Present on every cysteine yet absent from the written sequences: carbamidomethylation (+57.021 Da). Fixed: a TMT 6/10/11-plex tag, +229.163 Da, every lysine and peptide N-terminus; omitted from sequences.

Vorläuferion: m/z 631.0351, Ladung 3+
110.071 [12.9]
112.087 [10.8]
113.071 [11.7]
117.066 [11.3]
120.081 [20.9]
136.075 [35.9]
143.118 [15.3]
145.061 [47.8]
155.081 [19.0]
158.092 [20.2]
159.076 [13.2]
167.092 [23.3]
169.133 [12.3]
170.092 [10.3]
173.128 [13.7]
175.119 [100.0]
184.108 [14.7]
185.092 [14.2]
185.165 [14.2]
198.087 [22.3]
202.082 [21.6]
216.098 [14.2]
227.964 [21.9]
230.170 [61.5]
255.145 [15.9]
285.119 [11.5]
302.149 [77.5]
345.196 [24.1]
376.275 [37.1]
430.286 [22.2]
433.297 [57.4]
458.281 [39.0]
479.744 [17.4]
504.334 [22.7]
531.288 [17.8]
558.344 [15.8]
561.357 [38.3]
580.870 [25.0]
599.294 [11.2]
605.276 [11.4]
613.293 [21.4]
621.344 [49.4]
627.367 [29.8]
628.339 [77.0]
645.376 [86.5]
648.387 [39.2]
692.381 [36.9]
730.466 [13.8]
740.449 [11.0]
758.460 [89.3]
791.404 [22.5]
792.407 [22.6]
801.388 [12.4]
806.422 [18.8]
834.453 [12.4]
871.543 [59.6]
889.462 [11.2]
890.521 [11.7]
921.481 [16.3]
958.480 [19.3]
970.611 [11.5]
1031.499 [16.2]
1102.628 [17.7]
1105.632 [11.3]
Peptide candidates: {"LSQSIIVSGESGAGK": "99%"}
Mods: only the fixed ones
Calculated monoisotopic mass: 1890.0828 Da
Precursor error: +0.4 ppm
Share of listed intensity explained: 38%
Backbone bonds with an ion: 12 of 14
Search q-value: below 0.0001
Taxon: Drosophila melanogaster
Precursor neutral mass: 1890.083 Da
Interpreted peaks:
198.087: int(SGA-H2O)
216.098: int(SGA)
230.170: whole tag
376.275: y1
430.286: b2
433.297: y2
504.334: y3
558.344: b3
561.357: y4
627.367: b4-H2O
645.376: b4
648.387: y5
730.466: a5
740.449: b5-H2O
758.460: b5
834.453: y7
871.543: b6
921.481: y8
970.611: b7

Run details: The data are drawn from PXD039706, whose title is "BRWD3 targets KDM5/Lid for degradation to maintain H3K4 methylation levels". The sample comes from Drosophila melanogaster. Experimental condition: material: embryos; time: 18-24 h after egg laying; extract: anti-HA immunoprecipitation; mixed conditions: BRWD3-HA IP and Oregon-R control IP, 3 replicates each. Protein cleavage by trypsin. The spectra come from Orbitrap Fusion, and fragmentation was by HCD.